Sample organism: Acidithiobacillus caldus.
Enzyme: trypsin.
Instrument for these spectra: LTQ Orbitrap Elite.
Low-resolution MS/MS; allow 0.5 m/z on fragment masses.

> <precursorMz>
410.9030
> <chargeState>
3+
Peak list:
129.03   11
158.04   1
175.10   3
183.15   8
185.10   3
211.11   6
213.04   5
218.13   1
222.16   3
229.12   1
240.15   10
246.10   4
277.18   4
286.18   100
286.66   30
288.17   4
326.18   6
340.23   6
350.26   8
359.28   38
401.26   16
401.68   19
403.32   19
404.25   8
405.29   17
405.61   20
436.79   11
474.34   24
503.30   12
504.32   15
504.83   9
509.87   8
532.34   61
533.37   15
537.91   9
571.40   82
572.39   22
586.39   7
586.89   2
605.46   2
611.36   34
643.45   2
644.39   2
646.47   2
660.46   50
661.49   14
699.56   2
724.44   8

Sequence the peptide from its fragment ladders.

The precursor ion (m/z 410.9030, charge 3+) has a neutral mass of 1229.687 Da.

y series read C-terminus first; origin at water plus a proton (19.018):
y1 175.10: +156.08 = R
y2 246.10: +71.00 = A
y3 359.28: +113.18 = L/I
y4 474.34: +115.06 = D
y5 571.40: +97.06 = P
y6 699.56: +128.16 = K/Q
Gap between the last y ion and the whole peptide (MH+): 531.13 = unidentified residues

Beginning at a proton (1.007), read the b ions from the N-terminus:
b ion 403.32: +402.31 = unidentified residues
b ion 532.34: +129.02 = E
b ion 660.46: +128.12 = K/Q

Putting the steps together: <402.31>E(K/Q)PDLAR. This is not a full sequence. L is written for L/I.

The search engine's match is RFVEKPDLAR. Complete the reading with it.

RFV weighs 402.238, for the gap of 402.31.
Whole peptide: calculated 1229.688 Da, measured 1229.687.

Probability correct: 99%
Explained peaks:
* 175.10 = y1
* 246.10 = y2
* 286.18 = y5++
* 350.26 = y6++
* 359.28 = y3
* 403.32 = b3
* 405.29 = precursor-H2O+++
* 436.79 = b7++
* 474.34 = y4
* 504.32 = a4
* 532.34 = b4
* 533.37 = b4 isotope
* 537.91 = y9++
* 571.40 = y5
* 572.39 = y5 isotope
* 643.45 = b5-NH3
* 660.46 = b5
* 661.49 = b5 isotope
* 699.56 = y6